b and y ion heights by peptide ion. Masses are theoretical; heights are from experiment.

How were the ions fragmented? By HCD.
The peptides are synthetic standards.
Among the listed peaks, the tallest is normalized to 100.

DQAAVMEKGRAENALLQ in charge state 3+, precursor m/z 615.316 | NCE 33
147.076 100 <y1>
244.093 32 <b2>
260.160 23 <y2>
315.130 28 <b3>
386.167 20 <b4>
485.235 8 <b5>
543.772 2 <b10^2>
579.290 2 <b11^2>
643.812 2 <b12^2>
700.833 5 <b13^2>
736.352 14 <b14^2>
765.409 3 <y14^2>
792.894 6 <b15^2>
800.927 2 <y15^2>
1086.536 2 <b10>
1157.573 2 <b11>

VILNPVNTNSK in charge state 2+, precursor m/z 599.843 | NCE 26
147.113 1 <y1>
213.160 61 <b2>
234.145 1 <y2>
326.244 16 <b3>
348.188 2 <y3>
380.203 25 <y7^2>
437.225 9 <y8^2>
440.287 13 <b4>
449.235 4 <y4>
493.767 11 <y9^2>
537.340 1 <b5>
550.309 3 <y10^2>
563.278 8 <y5>
636.408 1 <b6>
662.347 4 <y6>
750.451 1 <b7>
759.400 100 <y7>
873.442 43 <y8>
986.527 52 <y9>
1099.611 1 <y10>

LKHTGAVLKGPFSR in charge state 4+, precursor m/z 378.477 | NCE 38
127.087 18 <b3^3>
175.119 37 <y1>
190.126 1 <b3^2>
242.186 12 <b2>
253.640 20 <y4^2>
262.151 21 <y2>
269.161 1 <b5^2>
282.150 1 <y5^2>
304.679 2 <b6^2>
346.198 11 <y6^2>
354.214 1 <b7^2>
378.221 1 <y11^3>
379.245 4 <b3>
402.740 3 <y7^2>
409.219 48 <y3>
423.907 1 <y12^3>
487.793 1 <y9^2>
506.272 32 <y4>
516.303 1 <y10^2>
537.314 1 <b5>
563.294 100 <y5>
566.827 1 <y11^2>
608.352 4 <b6>
635.357 1 <y12^2>
691.389 29 <y6>
707.420 3 <b7>
804.473 11 <y7>
903.541 2 <y8>
1031.600 2 <y10>
1132.647 1 <y11>

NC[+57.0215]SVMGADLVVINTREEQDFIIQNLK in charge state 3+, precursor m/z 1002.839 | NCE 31
147.113 8 <y1>
260.197 8 <y2>
275.081 100 <b2>
362.113 28 <b3>
374.240 18 <y3>
461.181 15 <b4>
502.298 31 <y4>
592.222 5 <b5>
615.382 21 <y5>
874.452 11 <y14^2>
875.535 14 <y7>
930.994 16 <y15^2>
980.529 23 <y16^2>
1030.063 19 <y17^2>
1086.605 20 <y18^2>
1144.118 24 <y19^2>
1179.637 18 <y20^2>
1208.148 78 <y21^2>
1273.668 68 <y22^2>
1323.202 23 <y23^2>
1366.718 36 <y24^2>

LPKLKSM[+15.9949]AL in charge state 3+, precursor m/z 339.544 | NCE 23
132.102 33 <y1>
203.139 3 <y2>
211.144 6 <b2>
339.239 5 <b3>
339.696 3 <y6^2>
403.744 4 <y7^2>
407.746 13 <b7^2>
437.206 2 <y4>
443.265 62 <b8^2>
452.270 100 <y8^2>
565.301 5 <y5>
678.385 16 <y6>
806.480 8 <y7>

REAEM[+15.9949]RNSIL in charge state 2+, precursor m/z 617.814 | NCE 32
132.102 16 <y1>
245.186 15 <y2>
286.151 21 <b2>
317.137 8 <b5^2>
357.188 11 <b3>
395.187 19 <b6^2>
452.209 27 <b7^2>
486.231 100 <b4>
495.725 32 <b8^2>
552.267 41 <b9^2>
602.362 20 <y5>
633.266 16 <b5>
749.397 43 <y6>
949.477 20 <y8>

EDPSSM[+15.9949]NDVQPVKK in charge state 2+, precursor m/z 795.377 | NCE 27
147.113 3 <y1>
245.077 1 <b2>
275.208 7 <y2>
471.329 21 <y4>
581.300 4 <y10^2>
599.388 2 <y5>
624.816 1 <y11^2>
673.343 100 <y12^2>
698.456 6 <y6>
730.856 3 <y13^2>
813.483 2 <y7>
927.526 3 <y8>
1074.561 3 <y9>
1119.426 3 <b10>
1161.593 3 <y10>
1248.625 2 <y11>
1345.678 2 <y12>

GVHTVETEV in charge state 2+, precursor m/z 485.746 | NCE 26
118.086 100 <y1>
247.129 10 <y2>
294.156 13 <b3>
312.161 3 <b6^2>
348.177 7 <y3>
362.685 12 <b7^2>
395.204 20 <b4>
427.206 15 <b8^2>
494.272 24 <b5>
623.315 68 <b6>
724.362 62 <b7>
853.405 97 <b8>

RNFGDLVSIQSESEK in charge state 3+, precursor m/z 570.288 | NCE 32
147.113 6 <y1>
276.155 1 <y2>
352.180 2 <b6^2>
354.164 1 <y6^2>
363.187 14 <y3>
410.706 2 <y7^2>
445.230 7 <b8^2>
492.230 6 <y4>
579.262 32 <y5>
590.268 88 <b5>
703.352 100 <b6>
707.321 43 <y6>
802.421 25 <b7>
820.405 17 <y7>
889.453 22 <b8>
907.437 65 <y8>
1002.537 2 <b9>
1006.505 5 <y9>

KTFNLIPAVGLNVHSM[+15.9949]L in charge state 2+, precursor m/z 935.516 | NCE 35
132.102 12 <y1>
230.150 20 <b2>
503.228 96 <y4>
602.297 26 <y5>
604.345 85 <b5>
716.340 25 <y6>
717.429 100 <b6>
871.469 17 <y16^2>
886.445 29 <y8>
985.514 17 <y9>
1153.603 92 <y11>
1266.688 18 <y12>

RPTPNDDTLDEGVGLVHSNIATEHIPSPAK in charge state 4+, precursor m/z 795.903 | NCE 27
147.113 10 <y1>
254.161 10 <b2>
315.203 12 <y3>
341.169 5 <b6^2>
355.209 8 <b3>
375.219 11 <y7^2>
398.683 4 <b7^2>
449.207 22 <b8^2>
490.264 4 <y9^2>
499.287 57 <y5>
501.263 4 <y14^3>
505.749 4 <b9^2>
525.783 6 <y10^2>
534.286 4 <y15^3>
563.262 35 <b10^2>
566.305 5 <b5>
571.981 8 <y16^3>
590.988 21 <y17^3>
612.372 9 <y6>
624.011 7 <y18^3>
627.784 19 <b11^2>
639.346 8 <y12^2>
643.018 14 <y19^3>
656.294 28 <b12^2>
681.331 9 <b6>
682.862 12 <y13^2>
686.032 16 <y20^3>
705.828 18 <b13^2>
711.019 4 <b20^3>
724.375 14 <y21^3>
734.339 21 <b14^2>
749.430 9 <y7>
751.392 41 <y14^2>
762.069 6 <y22^3>
768.380 6 <b22^3>
790.881 7 <b15^2>
800.926 33 <y15^2>
840.415 5 <b16^2>
857.081 26 <b24^3>
872.436 4 <y25^3>
878.473 4 <y8>
885.979 100 <y17^2>
894.775 14 <b25^3>
897.406 41 <b8>
935.513 13 <y18^2>
952.461 4 <b18^2>
964.023 44 <y19^2>
979.521 13 <y9>
1009.482 8 <b19^2>
1010.490 26 <b9>
1012.167 9 <b29^3>
1028.545 23 <y20^2>
1050.558 11 <y10>
1066.024 5 <b20^2>
1086.058 45 <y21^2>
1101.543 8 <b21^2>
1125.517 18 <b10>
1142.600 7 <y22^2>
1152.067 4 <b22^2>
1216.588 8 <b23^2>
1254.560 10 <b11>
1277.685 3 <y12>
1311.581 21 <b12>
1364.717 4 <y13>
1410.650 4 <b13>
1467.671 3 <b14>

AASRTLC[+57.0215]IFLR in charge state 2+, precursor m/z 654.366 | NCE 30
143.081 7 <b2>
175.119 100 <y1>
288.203 23 <y2>
386.215 10 <b4>
435.271 11 <y3>
437.234 10 <b8^2>
708.386 27 <y5>
760.377 11 <b7>
821.470 22 <y6>
873.461 42 <b8>
922.518 47 <y7>
1020.530 40 <b9>
1133.614 49 <b10>

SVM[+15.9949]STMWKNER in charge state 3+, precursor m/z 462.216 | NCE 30
175.119 22 <y1>
187.108 30 <b2>
304.162 7 <y2>
334.143 2 <b3>
366.693 6 <y5^2>
418.204 35 <y3>
432.213 13 <y6^2>
482.737 17 <y7^2>
526.253 42 <y8^2>
546.299 41 <y4>
599.771 100 <y9^2>
649.305 7 <y10^2>
732.379 57 <y5>
863.419 28 <y6>
964.467 15 <y7>
1051.499 9 <y8>

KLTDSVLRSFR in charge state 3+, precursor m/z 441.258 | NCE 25
175.119 2 <y1>
242.186 3 <b2>
283.164 1 <y4^2>
322.187 1 <y2>
339.706 1 <y5^2>
343.234 1 <b3>
389.240 1 <y6^2>
409.219 1 <y3>
432.756 27 <y7^2>
457.277 1 <b8^2>
458.261 3 <b4>
490.270 7 <y8^2>
500.793 1 <b9^2>
540.793 98 <y9^2>
545.293 1 <b5>
565.320 1 <y4>
574.327 1 <b10^2>
597.336 100 <y10^2>
644.361 1 <b6>